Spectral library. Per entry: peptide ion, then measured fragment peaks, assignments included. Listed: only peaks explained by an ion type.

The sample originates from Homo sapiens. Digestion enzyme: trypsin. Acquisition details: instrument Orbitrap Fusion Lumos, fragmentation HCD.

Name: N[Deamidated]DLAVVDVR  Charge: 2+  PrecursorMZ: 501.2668
157.13 6 int LA-CO
158.09 5 y1-NH3
175.12 17 y1
185.13 7 int LA
203.07 4 a2
231.06 31 b2
274.19 67 y2
316.15 8 a3
344.14 20 b3
387.19 10 a4
389.21 13 y3
415.18 24 b4
488.28 36 y4
514.25 7 b5
587.35 87 y5
658.39 100 y6
771.47 22 y7
Reliability: 98%

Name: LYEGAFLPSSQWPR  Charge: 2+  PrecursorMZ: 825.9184
136.08 12 imm(Y)
159.09 4 imm(W)
175.12 2 y1
185.09 2 int PS
249.16 13 a2
258.11 3 int EGA
272.17 3 y2
276.13 3 int GAF
277.15 7 b2
350.13 3 int YEG
406.20 2 b3
421.17 3 int YEGA
458.25 2 y3
506.26 2 a5
534.26 3 b5
653.33 3 a6
673.34 2 y5
681.33 4 b6
760.38 4 y6
839.42 2 y7-H2O
857.43 100 y7
970.51 27 y8
1117.58 33 y9
1188.61 11 y10
1245.64 23 y11
1356.67 2 y12-H2O
1374.68 20 y12
Reliability: 99%